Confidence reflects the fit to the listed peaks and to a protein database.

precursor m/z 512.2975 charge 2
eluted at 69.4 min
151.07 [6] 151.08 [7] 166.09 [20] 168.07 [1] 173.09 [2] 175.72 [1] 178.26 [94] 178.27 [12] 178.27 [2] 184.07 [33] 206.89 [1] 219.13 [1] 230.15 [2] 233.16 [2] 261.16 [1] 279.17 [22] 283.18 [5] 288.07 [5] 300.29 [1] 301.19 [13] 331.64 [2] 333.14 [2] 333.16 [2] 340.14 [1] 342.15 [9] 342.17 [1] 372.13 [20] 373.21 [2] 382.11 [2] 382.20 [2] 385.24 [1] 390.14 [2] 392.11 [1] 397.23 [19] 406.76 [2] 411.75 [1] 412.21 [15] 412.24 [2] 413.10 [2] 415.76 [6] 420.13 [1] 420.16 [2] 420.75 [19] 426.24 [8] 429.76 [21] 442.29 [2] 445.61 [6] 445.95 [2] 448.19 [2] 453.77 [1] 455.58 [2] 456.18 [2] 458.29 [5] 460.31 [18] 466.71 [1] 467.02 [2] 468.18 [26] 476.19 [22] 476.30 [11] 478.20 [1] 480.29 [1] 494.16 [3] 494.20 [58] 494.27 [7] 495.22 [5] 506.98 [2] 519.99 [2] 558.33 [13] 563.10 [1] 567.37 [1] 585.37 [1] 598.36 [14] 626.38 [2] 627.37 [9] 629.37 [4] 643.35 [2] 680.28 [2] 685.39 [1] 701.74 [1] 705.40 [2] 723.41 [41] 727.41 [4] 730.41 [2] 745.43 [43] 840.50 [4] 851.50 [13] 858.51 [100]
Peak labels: 166.09 y1 +F, 279.17 y2 +L, 426.24 y3 +F, 723.41 y6 +PSL, 851.50 y7 +K, 173.09 b2 +AT, 301.19 b3 +K, 598.36 b6 +PSL, 745.43 b7 +F, 373.21 b7++, 858.51 b8 +L, 429.76 b8++, 261.16 y2-H2O, 705.40 y6-H2O, 283.18 b3-H2O, 727.41 b7-H2O, 840.50 b8-H2O, 420.75 b8-H2O++, 230.15 internal TK, 558.33 internal PSLFL
Interpretation: ATKPSLFLF - 99%
Modified residues: none
Bond coverage: 5 of 8
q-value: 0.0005
Protein match: Carboxypeptidase M (CPM, P14384)
Species: Homo sapiens
Measured neutral mass: 1022.580 Da
Residues the ladder does not order: A1-T2, P4-L6

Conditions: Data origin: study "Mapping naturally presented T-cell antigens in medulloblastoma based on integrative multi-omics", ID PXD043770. Sample from Homo sapiens. Sample details: material: brain tumor tissue; clinical group: medulloblastoma; extract: HLA class I immunoprecipitation (W6/32). Was there a digestion step? No, the peptides were measured without protease treatment. Measured on Orbitrap Fusion Lumos (CID).